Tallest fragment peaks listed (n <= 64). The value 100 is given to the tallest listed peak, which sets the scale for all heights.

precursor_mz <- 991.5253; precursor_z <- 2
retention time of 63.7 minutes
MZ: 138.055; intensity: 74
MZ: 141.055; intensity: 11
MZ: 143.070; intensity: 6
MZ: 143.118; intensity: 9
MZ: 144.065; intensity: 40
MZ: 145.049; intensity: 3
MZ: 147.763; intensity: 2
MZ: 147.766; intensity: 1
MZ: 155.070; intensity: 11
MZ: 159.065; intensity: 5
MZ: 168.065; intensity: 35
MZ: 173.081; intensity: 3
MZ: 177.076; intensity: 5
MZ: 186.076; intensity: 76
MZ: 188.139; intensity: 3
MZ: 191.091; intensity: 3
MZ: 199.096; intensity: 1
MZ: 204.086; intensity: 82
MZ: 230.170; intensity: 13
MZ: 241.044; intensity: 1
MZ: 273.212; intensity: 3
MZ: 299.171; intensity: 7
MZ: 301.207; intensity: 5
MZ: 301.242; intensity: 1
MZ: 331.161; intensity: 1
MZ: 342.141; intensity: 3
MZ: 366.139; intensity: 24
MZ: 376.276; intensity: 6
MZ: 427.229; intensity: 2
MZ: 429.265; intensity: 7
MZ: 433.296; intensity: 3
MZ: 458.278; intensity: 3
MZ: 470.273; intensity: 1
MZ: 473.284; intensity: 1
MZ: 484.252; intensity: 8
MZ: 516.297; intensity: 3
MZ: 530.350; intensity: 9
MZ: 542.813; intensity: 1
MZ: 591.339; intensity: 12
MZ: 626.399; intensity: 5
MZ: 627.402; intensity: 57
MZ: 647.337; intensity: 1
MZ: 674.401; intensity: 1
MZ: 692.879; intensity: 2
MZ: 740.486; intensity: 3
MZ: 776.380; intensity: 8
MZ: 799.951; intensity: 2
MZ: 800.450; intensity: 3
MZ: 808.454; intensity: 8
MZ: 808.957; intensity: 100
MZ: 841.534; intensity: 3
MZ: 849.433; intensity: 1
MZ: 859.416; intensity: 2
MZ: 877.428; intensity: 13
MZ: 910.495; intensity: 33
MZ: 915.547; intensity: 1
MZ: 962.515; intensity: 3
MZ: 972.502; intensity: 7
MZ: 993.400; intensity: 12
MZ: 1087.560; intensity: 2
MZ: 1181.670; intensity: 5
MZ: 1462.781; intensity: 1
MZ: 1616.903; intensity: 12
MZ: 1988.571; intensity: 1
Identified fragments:
376.276: y1 +K(tmt)
433.296: y2 +G
530.350: y3 +P
627.402: y4 +P
740.486: y5 +L
841.534: y6 +T
301.207: b1 +(tmt)-A
429.265: b2 +Q
516.297: b3 +S
647.337: b4 +M
776.380: b5 +E
877.428: b6 +T
1087.560: b8 +LP
859.416: b6-18
972.502: b7-18
273.212: a1
849.433: a6
138.055: HexNAc fragment oxonium
144.065: HexNAc fragment oxonium
168.065: HexNAc-2H2O oxonium
186.076: HexNAc-H2O oxonium
204.086: HexNAc oxonium
366.139: HexHexNAc oxonium
808.957: Y0(2+)
910.495: Y1(2+)
1616.903: Y0
230.170: tag ion
Candidate: (tmt)-AQSMETLPPGK(tmt) with O-linked sugar of composition HexNAc1Hex1 (+365.132 Da); the site is not settled
Probability correct: 90%
Measured neutral mass: 1981.036 Da

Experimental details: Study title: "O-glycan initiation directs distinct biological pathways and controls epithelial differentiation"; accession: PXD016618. The specimen is from Homo sapiens. The study asks which biological pathways depend on each of the three main O-glycan initiating enzymes (GalNAc-T1, T2, T3) in keratinocytes. Isogenic HaCaT knockout lines were compared with wild type using transcriptomics, phosphoproteomics and differential O-glycoproteomics. These runs are high pH fractions of one TMT10plex-labelled mix of wild type and knockout clones, enriched for O-glycopeptides by Jacalin lectin. Experimental condition: run type: fraction series; strain: HaCaT; material: keratinocyte cell line; extract: Jacalin lectin enriched desialylated O-glycopeptides; method: TMT10plex, Orbitrap Fusion, HCD/ETD; mixed conditions: wild type, GALNT1 knockout, GALNT2 knockout, GALNT3 knockout (three clones each); fraction: high pH fraction 4. Proteolysis was carried out with trypsin.